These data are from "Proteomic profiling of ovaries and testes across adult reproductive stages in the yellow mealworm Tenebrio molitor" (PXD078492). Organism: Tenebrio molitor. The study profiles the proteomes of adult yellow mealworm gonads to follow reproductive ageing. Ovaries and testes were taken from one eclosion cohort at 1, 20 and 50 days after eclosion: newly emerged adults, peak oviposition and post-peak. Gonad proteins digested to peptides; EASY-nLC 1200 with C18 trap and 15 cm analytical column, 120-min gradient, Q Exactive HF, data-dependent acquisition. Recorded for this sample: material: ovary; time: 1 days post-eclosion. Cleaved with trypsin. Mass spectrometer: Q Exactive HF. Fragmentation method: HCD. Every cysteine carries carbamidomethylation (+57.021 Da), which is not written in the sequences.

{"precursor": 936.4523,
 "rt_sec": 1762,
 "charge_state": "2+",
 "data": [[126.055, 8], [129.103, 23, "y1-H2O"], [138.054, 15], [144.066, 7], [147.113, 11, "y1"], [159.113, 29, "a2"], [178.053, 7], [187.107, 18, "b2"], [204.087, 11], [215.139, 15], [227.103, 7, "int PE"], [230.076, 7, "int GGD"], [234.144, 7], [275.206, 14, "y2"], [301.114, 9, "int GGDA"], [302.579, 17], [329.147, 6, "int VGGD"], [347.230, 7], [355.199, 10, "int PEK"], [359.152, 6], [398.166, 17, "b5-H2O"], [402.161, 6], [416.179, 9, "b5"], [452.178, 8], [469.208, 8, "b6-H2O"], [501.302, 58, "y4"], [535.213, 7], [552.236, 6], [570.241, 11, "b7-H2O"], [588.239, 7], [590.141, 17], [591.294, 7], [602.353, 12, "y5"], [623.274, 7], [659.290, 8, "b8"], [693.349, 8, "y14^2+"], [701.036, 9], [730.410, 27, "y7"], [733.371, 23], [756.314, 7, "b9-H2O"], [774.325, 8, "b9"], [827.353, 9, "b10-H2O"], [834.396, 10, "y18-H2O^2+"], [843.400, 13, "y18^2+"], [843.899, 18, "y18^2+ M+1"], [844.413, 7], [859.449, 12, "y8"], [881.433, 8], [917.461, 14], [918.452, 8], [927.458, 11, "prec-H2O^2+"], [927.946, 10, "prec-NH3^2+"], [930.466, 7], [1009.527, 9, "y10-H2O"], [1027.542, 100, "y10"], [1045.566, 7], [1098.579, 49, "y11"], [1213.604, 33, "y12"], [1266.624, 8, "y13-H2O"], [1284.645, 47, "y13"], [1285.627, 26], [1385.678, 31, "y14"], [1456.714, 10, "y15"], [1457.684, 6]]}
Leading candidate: SVGGDATADAPAEGATPEKK
Probability: 99%
Chemical formula: C77H126N22O32
Monoisotopic mass: 1870.8908 Da
Explained intensity: 71%
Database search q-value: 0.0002
Protein match: Peptidase A1 domain-containing protein (GEV33_011095, A0A8J6HC79)
Residues: 135-154
Protein's organism: Tenebrio molitor
Order taken from the database: S1-V2, G3-D5, P11-A12, G14-A15, P17-E18